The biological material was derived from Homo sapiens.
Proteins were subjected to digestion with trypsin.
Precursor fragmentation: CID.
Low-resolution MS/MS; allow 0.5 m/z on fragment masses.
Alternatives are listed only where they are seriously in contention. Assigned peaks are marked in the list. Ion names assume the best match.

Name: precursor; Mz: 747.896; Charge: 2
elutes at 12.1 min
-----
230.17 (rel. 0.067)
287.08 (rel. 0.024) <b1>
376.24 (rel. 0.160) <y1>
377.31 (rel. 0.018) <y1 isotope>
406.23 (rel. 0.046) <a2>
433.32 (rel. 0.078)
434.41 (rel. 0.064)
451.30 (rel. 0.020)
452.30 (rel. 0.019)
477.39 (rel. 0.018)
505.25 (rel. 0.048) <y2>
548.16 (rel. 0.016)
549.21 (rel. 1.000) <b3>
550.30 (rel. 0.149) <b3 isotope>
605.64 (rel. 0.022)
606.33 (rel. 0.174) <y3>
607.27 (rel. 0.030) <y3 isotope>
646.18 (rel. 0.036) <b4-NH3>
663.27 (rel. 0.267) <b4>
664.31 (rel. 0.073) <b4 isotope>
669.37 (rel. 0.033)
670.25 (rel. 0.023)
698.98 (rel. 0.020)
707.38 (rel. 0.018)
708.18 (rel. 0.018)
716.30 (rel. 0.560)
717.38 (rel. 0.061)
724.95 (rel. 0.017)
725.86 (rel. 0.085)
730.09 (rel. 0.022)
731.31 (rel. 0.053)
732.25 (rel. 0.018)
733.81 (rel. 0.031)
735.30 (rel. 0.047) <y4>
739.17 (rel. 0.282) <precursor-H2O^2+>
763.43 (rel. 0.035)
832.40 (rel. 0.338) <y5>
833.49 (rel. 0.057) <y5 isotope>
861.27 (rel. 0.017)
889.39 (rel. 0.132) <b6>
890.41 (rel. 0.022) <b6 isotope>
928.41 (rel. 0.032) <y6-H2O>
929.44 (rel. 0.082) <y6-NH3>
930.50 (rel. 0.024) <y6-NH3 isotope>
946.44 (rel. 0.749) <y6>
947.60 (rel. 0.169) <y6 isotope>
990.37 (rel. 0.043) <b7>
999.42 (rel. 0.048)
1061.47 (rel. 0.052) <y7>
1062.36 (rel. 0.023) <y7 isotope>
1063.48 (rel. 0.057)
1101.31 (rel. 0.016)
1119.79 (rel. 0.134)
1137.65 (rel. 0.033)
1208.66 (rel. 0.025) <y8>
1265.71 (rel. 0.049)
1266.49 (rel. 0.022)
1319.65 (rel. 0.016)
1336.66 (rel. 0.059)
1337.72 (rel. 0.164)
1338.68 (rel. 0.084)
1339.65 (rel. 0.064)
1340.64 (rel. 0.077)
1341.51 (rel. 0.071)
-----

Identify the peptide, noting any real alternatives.
(+229.16)-GFDNPETEK(+229.16) (firm, 99%)

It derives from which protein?
Uncharacterized protein KIAA1671 (KIAA1671, Q9BY89), residues 675 to 683.

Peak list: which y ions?
y1, y2, y3, y4, y5, y6, y7 and y8.

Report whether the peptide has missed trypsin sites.
None were missed.